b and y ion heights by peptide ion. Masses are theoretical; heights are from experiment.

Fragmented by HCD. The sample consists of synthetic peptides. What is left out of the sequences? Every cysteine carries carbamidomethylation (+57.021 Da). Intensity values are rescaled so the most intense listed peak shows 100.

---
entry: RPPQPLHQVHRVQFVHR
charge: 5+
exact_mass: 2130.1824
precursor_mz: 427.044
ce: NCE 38
Mz: [175.119,176.111,240.140,254.161,312.178,351.214,411.246,471.275,479.272,481.601,482.613,519.295,539.805,558.315,589.339,594.333,653.368,686.373,689.409,721.897,723.415,778.439,785.442,826.966]
I: [53,3,3,100,16,10,6,4,18,13,2,1,20,10,23,1,47,7,3,20,2,6,12,1]
assignment: ["y1+","b3++","b4++","b2+","y2+","b3+","y3+","y7++","b4+","y11+++","b12+++","y12+++","y8++","y4+","y9++","y14+++","y10++","y5+","b6+","y11++","b12++","y12++","y6+","y13++"]

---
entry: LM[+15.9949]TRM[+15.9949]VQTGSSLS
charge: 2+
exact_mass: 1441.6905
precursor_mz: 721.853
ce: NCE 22
Mz: [219.134,261.127,306.166,393.198,446.723,450.219,497.246,518.276,525.757,551.267,569.273,612.789,665.311,669.331,679.326,764.379,892.438,993.486,1050.507,1137.539,1182.578,1224.571]
I: [26,10,13,8,5,15,15,5,23,44,54,100,8,85,18,26,56,26,15,23,10,23]
assignment: ["y2+","b2+","y3+","y4+","b7++","y5+","b8++","b4+","b9++","y6+","b10++","b11++","b5+","b12++","y7+","b6+","b7+","b8+","b9+","b10+","y11+","b11+"]

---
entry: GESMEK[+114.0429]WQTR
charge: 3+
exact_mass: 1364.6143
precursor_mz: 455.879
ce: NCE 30
Mz: [175.119,187.071,274.103,276.167,295.656,404.225,416.725,481.246,546.766,590.305,776.324,832.442,961.485]
I: [16,43,9,43,2,68,13,6,9,100,6,26,36]
assignment: ["y1+","b2+","b3+","y2+","y4++","y3+","y5++","y6++","y7++","y4+","b6+","y5+","y6+"]